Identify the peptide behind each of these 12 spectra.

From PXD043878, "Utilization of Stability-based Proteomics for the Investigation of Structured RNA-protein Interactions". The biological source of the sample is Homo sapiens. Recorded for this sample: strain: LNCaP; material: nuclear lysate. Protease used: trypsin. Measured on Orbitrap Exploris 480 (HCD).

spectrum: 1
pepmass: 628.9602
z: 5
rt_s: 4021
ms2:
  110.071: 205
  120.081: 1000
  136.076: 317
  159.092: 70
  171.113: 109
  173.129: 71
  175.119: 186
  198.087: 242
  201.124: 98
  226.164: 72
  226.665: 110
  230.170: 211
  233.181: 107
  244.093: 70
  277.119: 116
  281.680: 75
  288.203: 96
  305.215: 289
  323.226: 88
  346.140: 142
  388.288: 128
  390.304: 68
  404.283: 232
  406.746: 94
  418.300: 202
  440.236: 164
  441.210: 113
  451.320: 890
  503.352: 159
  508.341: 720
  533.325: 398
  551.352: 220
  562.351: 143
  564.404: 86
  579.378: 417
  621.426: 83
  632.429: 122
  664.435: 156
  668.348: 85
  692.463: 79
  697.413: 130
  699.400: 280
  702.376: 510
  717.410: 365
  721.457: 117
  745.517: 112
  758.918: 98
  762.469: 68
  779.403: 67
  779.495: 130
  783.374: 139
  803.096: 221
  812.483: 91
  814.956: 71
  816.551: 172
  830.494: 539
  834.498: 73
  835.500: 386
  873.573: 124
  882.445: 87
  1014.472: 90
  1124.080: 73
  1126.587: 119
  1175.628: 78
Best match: (tmtpro)-VVLDDK(tmtpro)DYFLFRDGDILGK(tmtpro)
Posterior probability: 0.90
Not ruled out: nothing close
Chemical formula: C127[13C]21H233N27[15N]6O40
Monoisotopic mass: 3139.7739 Da
Species: Homo sapiens
Stretches of unproven order: L3-D7, Y8-D15
Identified fragments: {"120.08": "immonium F", "451.32": "y1", "508.34": "y2", "136.08": "immonium Y", "305.22": "intact tag", "404.28": "b1", "803.10": "b15^3", "503.35": "b2", "697.41": "b7^2", "621.43": "y3", "226.16": "y1^2"}

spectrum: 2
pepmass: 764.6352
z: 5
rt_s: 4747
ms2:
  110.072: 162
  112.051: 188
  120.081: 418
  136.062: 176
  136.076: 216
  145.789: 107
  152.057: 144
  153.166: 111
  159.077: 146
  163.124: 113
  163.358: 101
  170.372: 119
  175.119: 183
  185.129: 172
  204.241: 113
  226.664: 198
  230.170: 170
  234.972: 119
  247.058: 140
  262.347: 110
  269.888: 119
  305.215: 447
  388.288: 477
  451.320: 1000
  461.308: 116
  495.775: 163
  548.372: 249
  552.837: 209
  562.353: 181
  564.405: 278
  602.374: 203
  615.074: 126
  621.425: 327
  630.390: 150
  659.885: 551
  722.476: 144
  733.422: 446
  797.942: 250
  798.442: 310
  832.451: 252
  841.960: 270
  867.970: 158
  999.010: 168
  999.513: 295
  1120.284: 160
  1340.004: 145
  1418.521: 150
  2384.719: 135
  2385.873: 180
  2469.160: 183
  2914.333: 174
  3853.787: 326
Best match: (tmtpro)-K(tmtpro)FGYVDFESAEDLEK(tmtpro)ALELTGLK(tmtpro)
Posterior probability: 0.90
Not ruled out: nothing close
Chemical formula: C151[13C]28H284N30[15N]8O51
Monoisotopic mass: 3818.1500 Da
Species: Homo sapiens
Stretches of unproven order: K1-Y4, S9-D12, L13-L19
Identified fragments: {"451.32": "y1", "659.89": "b6^2", "305.22": "intact tag", "733.42": "b7^2", "120.08": "immonium F", "621.43": "y3", "798.44": "b8^2 iso1", "999.51": "b12^2 iso1", "564.41": "y2", "832.45": "b9-18^2", "797.94": "b8^2", "136.08": "immonium Y", "552.84": "b4^2", "602.37": "b5^2", "562.35": "internal-EK(tmtpro)", "185.13": "internal-AL", "999.01": "b12^2", "867.97": "b10-18^2", "159.08": "internal-SA", "722.48": "y4"}

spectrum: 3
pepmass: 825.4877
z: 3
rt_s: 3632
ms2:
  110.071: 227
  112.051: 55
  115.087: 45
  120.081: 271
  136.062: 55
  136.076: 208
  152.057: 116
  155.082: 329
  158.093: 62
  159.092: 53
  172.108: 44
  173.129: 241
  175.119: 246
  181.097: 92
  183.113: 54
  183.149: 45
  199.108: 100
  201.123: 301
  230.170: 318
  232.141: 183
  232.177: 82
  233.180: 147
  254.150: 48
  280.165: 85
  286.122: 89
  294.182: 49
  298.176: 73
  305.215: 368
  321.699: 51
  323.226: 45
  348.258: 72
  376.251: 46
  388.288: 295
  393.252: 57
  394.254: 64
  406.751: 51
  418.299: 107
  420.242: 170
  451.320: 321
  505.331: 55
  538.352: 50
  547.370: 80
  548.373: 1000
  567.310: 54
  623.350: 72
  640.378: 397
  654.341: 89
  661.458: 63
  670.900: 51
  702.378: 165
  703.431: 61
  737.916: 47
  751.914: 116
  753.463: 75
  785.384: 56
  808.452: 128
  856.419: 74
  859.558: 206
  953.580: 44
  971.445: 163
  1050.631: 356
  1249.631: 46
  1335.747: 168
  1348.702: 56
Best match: (tmtpro)-DFSMADK(tmtpro)VLPTIPK(tmtpro)
Posterior probability: 0.99
Not ruled out: nothing close
Chemical formula: C95[13C]21H191N19[15N]6O30S
Monoisotopic mass: 2473.4436 Da
Species: Homo sapiens
Stretches of unproven order: P10-T11
Identified fragments: {"548.37": "y2", "305.22": "intact tag", "451.32": "y1", "120.08": "immonium F", "859.56": "y5", "420.24": "b1", "702.38": "b7^2", "971.45": "b6", "808.45": "b9^2", "751.91": "b8^2", "654.34": "b3", "856.42": "b5", "661.46": "y3", "785.38": "b4", "567.31": "b2"}

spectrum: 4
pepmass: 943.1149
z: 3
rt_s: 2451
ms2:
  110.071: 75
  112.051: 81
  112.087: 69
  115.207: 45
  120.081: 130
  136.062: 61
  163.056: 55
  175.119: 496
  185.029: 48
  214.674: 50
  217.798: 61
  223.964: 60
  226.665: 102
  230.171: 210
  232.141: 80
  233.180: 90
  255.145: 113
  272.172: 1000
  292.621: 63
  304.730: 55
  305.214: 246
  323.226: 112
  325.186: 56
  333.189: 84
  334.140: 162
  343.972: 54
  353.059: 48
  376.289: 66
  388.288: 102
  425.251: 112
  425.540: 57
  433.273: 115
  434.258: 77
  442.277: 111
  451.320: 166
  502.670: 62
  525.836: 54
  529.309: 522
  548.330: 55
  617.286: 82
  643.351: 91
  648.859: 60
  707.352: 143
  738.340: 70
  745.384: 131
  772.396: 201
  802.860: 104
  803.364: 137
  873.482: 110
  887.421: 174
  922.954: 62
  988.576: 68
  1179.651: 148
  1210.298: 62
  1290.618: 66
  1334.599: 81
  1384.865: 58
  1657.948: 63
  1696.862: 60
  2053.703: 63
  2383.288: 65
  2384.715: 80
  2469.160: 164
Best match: (tmtpro)-QFSIQAEDERESTDDESNPLGR
Posterior probability: 0.90
Not ruled out: nothing close
Chemical formula: C110[13C]7H184N32[15N]2O47
Monoisotopic mass: 2826.3229 Da
Species: Homo sapiens
Stretches of unproven order: F2-D8, R10-D14, S17-N18, P19-L20
Identified fragments: {"175.12": "y1", "305.21": "intact tag", "772.40": "y7", "887.42": "y8", "803.36": "y14^2 iso1", "120.08": "immonium F", "433.27": "b1", "425.25": "y4-17", "442.28": "y4", "802.86": "y14^2", "643.35": "y6", "232.14": "y2", "738.34": "y13^2", "112.09": "immonium R-17", "325.19": "internal-NPL"}

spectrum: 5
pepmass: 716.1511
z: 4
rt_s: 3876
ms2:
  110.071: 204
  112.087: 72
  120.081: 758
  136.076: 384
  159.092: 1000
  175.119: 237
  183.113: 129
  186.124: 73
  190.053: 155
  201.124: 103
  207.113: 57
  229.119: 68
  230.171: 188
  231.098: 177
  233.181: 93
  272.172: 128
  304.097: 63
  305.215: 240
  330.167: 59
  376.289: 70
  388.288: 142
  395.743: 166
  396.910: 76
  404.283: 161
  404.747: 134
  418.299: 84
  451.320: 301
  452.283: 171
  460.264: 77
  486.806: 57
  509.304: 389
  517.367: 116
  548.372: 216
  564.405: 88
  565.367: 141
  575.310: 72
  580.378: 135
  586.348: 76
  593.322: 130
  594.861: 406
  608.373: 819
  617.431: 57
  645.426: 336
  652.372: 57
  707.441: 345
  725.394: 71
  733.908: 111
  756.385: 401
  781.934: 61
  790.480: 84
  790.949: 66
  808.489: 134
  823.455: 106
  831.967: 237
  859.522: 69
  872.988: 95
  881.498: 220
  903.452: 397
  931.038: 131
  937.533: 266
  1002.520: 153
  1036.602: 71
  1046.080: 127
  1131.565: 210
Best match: (tmtpro)-FGVVTEVVM(ox)IYDAEK(tmtpro)QRPR
Posterior probability: 0.99
Not ruled out: nothing close
Chemical formula: C116[13C]14H211N29[15N]4O36S
Monoisotopic mass: 2860.5766 Da
Species: Homo sapiens
Stretches of unproven order: V8-I10, A13-R17
Identified fragments: {"608.37": "b3", "120.08": "immonium F", "594.86": "y7^2", "509.30": "b2", "136.08": "immonium Y", "707.44": "b4", "937.53": "b6", "305.22": "intact tag", "175.12": "y1", "452.28": "b1", "580.38": "a3", "808.49": "b5", "272.17": "y2", "733.91": "y9^2", "790.48": "b5-18", "586.35": "y7-17^2", "396.91": "y7^3", "112.09": "immonium R-17", "725.39": "y9-17^2", "1036.60": "b7", "781.93": "y10-17^2", "330.17": "internal-VTE", "652.37": "y8^2"}

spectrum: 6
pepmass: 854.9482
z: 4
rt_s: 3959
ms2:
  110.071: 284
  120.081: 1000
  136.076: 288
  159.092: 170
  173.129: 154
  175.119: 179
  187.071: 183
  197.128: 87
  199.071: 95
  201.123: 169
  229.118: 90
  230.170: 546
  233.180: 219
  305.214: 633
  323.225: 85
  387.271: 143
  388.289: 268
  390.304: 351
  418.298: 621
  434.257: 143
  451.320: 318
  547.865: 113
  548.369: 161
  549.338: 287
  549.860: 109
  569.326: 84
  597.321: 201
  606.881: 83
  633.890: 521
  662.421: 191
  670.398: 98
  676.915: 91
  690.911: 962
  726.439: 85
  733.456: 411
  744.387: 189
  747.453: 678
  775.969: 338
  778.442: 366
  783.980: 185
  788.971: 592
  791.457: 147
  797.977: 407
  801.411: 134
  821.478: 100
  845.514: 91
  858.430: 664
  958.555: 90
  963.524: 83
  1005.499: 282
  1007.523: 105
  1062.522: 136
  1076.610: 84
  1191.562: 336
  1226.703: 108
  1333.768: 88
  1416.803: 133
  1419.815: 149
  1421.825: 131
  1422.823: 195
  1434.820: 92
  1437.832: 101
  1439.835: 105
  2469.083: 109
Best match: (tmtpro)-EYFGGFGEVESIELPMDNK(tmtpro)TNK(tmtpro)
Posterior probability: 0.99
Not ruled out: nothing close
Chemical formula: C135[13C]21H241N29[15N]6O47S
Monoisotopic mass: 3415.7791 Da
Species: Homo sapiens
Stretches of unproven order: V9-L14, P15-D17, K19-N21
Identified fragments: {"120.08": "immonium F", "858.43": "b5", "305.21": "intact tag", "778.44": "y8^2", "1191.56": "b8", "451.32": "y1", "136.08": "immonium Y", "1005.50": "b6", "597.32": "b2", "744.39": "b3", "434.26": "b1", "1062.52": "b7", "801.41": "b4", "549.86": "y4^2", "569.33": "a2", "606.88": "y5^2"}

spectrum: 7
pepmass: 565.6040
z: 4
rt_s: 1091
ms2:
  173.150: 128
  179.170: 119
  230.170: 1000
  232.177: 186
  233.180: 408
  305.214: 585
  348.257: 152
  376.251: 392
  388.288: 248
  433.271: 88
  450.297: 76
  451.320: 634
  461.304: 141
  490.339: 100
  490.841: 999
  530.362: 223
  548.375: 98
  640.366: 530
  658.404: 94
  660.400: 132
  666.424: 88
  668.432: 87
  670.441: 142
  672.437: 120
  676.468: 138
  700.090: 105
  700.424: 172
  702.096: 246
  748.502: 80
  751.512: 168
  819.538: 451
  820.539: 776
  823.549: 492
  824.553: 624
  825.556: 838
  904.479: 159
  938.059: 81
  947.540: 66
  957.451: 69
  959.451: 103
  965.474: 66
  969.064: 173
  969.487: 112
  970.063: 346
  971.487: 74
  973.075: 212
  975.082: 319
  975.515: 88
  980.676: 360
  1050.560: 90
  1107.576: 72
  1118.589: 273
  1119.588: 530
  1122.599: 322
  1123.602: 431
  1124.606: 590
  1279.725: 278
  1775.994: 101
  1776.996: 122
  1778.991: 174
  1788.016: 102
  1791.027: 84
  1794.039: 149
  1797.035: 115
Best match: (tmtpro)-AGK(tmtpro)NQGDPK(tmtpro)K(tmtpro)
Posterior probability: 0.90
Not ruled out: nothing close
Chemical formula: C75[13C]28H175N19[15N]8O27
Monoisotopic mass: 2258.3853 Da
Species: Homo sapiens
Stretches of unproven order: K3-D7, P8-K9
Identified fragments: {"490.84": "y3^2", "451.32": "y1", "305.21": "intact tag", "640.37": "b7^2", "376.25": "b1", "980.68": "y3", "1279.73": "b7", "348.26": "a1", "433.27": "b2"}

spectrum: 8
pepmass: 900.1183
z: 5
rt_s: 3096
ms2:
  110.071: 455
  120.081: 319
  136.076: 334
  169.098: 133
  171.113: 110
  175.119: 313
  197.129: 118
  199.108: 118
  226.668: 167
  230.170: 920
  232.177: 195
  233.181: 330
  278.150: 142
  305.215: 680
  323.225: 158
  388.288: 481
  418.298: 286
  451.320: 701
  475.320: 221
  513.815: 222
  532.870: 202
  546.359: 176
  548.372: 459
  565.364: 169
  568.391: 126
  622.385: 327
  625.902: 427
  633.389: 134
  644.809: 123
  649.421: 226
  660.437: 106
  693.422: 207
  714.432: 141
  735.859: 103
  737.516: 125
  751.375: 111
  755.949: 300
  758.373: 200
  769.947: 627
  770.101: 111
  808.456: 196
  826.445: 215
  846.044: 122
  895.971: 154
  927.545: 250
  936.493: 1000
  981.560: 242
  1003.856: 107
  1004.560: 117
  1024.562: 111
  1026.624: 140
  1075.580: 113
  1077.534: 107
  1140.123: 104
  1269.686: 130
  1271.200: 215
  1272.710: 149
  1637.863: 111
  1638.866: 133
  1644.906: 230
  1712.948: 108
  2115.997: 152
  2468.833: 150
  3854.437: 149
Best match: (tmtpro)-GIASTSDPPTANIK(tmtpro)PTPVVSTPSK(tmtpro)VTAAAMAGNK(tmtpro)
Posterior probability: 0.90
Not ruled out: nothing close
Chemical formula: C173[13C]28H339N43[15N]8O60S
Monoisotopic mass: 4495.5466 Da
Species: Homo sapiens
Stretches of unproven order: G1-I2, T5-D7, P8-K14, P15-T21, P22-M30
Identified fragments: {"936.49": "b7", "451.32": "y1", "305.22": "intact tag", "622.39": "y3", "927.55": "y13^2", "981.56": "b14^2", "475.32": "b2", "693.42": "y4", "546.36": "b3", "565.36": "y2", "633.39": "b4", "660.44": "internal-NIK(tmtpro)"}

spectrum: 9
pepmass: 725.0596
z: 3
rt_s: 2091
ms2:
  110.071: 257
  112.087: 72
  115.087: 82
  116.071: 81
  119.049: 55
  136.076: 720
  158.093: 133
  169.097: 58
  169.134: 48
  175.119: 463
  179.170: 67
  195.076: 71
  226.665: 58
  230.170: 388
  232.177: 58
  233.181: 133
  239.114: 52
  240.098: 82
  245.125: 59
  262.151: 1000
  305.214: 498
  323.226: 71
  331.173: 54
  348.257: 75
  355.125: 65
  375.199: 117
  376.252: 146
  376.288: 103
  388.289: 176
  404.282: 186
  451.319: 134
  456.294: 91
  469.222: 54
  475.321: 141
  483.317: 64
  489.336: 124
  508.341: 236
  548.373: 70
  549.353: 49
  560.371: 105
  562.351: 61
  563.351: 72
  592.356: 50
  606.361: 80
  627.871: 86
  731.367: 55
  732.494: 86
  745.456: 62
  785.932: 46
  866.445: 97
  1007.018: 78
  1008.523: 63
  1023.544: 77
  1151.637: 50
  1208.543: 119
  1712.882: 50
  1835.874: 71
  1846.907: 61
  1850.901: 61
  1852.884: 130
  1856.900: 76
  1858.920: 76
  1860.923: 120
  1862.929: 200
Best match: (tmtpro)-VK(tmtpro)ESMQMQVEAER
Posterior probability: 0.99
Not ruled out: nothing close
Chemical formula: C79[13C]14H159N21[15N]4O29S2
Monoisotopic mass: 2172.1528 Da
Species: Homo sapiens
Stretches of unproven order: K2-E3, S4-M5, Q6-M7, V9-E10, A11-E12
Identified fragments: {"305.21": "intact tag", "175.12": "y1", "404.28": "b1", "158.09": "y1-17", "1208.54": "y10", "375.20": "y3", "376.29": "a1", "112.09": "immonium R-17", "483.32": "b3^2", "731.37": "y6", "592.36": "b5^2", "785.93": "b8^2"}

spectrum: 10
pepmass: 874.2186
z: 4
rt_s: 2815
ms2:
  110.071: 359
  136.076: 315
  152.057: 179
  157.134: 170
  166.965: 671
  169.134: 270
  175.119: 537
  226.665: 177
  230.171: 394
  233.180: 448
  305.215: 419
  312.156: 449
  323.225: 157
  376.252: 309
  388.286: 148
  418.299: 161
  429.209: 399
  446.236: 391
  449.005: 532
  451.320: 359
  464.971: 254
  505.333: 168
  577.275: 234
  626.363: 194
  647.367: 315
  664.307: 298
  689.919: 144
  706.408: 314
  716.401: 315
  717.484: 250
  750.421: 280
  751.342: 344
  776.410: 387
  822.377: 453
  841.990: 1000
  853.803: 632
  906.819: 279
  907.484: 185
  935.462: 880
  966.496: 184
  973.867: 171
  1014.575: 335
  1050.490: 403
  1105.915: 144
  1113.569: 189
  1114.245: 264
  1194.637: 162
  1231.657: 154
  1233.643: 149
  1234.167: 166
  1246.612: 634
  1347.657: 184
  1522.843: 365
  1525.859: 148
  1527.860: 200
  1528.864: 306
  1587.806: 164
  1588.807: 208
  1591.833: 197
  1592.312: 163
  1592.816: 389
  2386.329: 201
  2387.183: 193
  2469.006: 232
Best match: (tmtpro)-AAAEEPRGGLK(tmtpro)IESETPVDLASSMPSSR
Posterior probability: 0.90
Not ruled out: nothing close
Chemical formula: C136[13C]14H251N37[15N]4O51S
Monoisotopic mass: 3492.8379 Da
Species: Homo sapiens
Stretches of unproven order: A2-E4, P6-E15, P17-V18, P25-S27
Identified fragments: {"935.46": "y9", "1246.61": "y12", "853.80": "b19^3", "175.12": "y1", "822.38": "y8", "312.16": "internal-PVD", "305.22": "intact tag", "1050.49": "y10", "429.21": "y4-17", "446.24": "y4", "776.41": "b5", "751.34": "y7", "647.37": "b4", "716.40": "b15^3", "376.25": "b1", "664.31": "y6", "906.82": "y23^3", "577.28": "y5", "1347.66": "y13"}

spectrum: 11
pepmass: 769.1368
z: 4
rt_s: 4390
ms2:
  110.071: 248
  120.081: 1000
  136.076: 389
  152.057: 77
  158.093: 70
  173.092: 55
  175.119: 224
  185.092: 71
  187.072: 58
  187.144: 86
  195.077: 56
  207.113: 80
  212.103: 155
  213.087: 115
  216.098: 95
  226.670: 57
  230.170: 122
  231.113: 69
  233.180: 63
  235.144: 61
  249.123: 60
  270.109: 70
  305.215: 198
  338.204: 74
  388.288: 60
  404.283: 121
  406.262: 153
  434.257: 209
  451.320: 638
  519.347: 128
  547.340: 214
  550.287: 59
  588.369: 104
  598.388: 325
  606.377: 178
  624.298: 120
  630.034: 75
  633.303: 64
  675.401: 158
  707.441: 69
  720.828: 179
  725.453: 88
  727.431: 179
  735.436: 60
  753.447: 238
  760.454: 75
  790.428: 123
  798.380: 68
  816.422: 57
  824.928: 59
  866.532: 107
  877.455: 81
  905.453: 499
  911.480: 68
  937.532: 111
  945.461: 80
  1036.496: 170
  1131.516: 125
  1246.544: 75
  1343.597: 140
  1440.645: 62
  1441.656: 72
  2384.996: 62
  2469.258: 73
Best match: (tmtpro)-EIQDDMQTLYVNTAADSFEFK(tmtpro)
Posterior probability: 0.90
Not ruled out: nothing close
Chemical formula: C124[13C]14H211N27[15N]4O45S
Monoisotopic mass: 3072.5247 Da
Species: Homo sapiens
Stretches of unproven order: Q7-F18
Identified fragments: {"120.08": "immonium F", "451.32": "y1", "905.45": "b5", "136.08": "immonium Y", "598.39": "y2", "547.34": "b2", "434.26": "b1", "305.22": "intact tag", "727.43": "y3", "1036.50": "b6", "675.40": "b3", "406.26": "a1", "519.35": "a2", "790.43": "b4", "216.10": "internal-NT", "877.46": "a5", "187.07": "internal-AD", "173.09": "internal-TA"}

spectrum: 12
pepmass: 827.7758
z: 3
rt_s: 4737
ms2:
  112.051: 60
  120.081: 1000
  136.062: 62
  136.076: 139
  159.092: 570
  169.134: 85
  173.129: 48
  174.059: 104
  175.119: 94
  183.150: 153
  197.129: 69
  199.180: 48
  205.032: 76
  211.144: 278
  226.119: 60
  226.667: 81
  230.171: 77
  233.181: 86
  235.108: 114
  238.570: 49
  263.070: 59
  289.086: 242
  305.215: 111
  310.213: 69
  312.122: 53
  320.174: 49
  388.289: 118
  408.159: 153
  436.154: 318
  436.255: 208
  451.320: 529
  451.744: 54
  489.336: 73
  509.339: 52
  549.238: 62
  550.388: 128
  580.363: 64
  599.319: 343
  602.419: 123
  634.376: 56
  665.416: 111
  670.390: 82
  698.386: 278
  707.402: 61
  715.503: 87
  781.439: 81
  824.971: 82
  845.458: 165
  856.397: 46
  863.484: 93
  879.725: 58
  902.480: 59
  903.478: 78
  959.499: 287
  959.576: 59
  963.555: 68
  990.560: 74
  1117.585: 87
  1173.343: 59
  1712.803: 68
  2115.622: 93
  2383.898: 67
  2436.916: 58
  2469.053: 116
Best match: (ac)-MDFLLGNPFSSPVGQRIEK(tmtpro)
Posterior probability: 0.90
Not ruled out: nothing close
Chemical formula: C106[13C]7H178N26[15N]2O32S
Monoisotopic mass: 2480.3058 Da
Species: Homo sapiens
Stretches of unproven order: L5-N7, P8-I17
Identified fragments: {"120.08": "immonium F", "451.32": "y1", "436.15": "b3", "289.09": "b2", "408.16": "a3", "305.22": "intact tag", "174.06": "b1", "824.97": "y12^2", "580.36": "y2", "549.24": "b4"}
Likely also present: (tmtpro)-MYVFGGWVPLVM(ox)DDVK(tmtpro)/3 at m/z 827.45, with y2 550.39, b2 599.32, y3 665.42, b3 698.39, b4 845.46, b5 902.48, b6 959.50